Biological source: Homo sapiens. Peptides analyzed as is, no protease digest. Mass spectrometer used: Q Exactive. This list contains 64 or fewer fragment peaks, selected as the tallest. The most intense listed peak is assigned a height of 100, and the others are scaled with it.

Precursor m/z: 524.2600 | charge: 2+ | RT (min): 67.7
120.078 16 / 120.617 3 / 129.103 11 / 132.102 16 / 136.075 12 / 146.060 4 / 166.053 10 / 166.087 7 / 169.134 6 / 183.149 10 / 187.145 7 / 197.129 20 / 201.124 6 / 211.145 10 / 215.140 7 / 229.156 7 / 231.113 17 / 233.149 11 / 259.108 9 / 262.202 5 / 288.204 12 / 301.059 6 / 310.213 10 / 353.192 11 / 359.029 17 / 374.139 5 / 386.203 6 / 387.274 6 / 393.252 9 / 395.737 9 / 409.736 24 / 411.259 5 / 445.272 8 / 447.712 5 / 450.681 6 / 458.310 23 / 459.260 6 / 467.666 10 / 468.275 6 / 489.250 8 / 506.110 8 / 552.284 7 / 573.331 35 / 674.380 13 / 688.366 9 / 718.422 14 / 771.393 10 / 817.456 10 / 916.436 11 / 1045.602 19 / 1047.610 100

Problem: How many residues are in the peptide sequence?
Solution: 9 amino acid residues.

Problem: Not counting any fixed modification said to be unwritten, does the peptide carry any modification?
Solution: Yes, the peptide is modified: cyclisation to pyroglutamate on the N-terminus.

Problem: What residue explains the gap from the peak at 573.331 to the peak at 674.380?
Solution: The spacing comes out at 101.049. That corresponds to threonine (T), residue mass 101.048.

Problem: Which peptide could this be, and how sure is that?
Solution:
1) [Gln->pyro-Glu]-QFDTDAVRL (confident, 99%)

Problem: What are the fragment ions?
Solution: 573.331 -> y(5), 458.310 -> y(4), 231.113 -> a(2), 132.102 -> y(1), 120.078 -> imm(F), 674.380 -> y(6), 288.204 -> y(2), 771.393 -> y(7)-H2O, 259.108 -> b(2), 386.203 -> y(7)-H2O++, 387.274 -> y(3), 374.139 -> b(3)

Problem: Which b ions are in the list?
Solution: b2 and b3.

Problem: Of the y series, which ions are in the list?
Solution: y1, y2, y3, y4, y5 and y6.

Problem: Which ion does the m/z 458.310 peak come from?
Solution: m/z 458.310 = y(4); the last 4 residues (AVRL), charge 1+.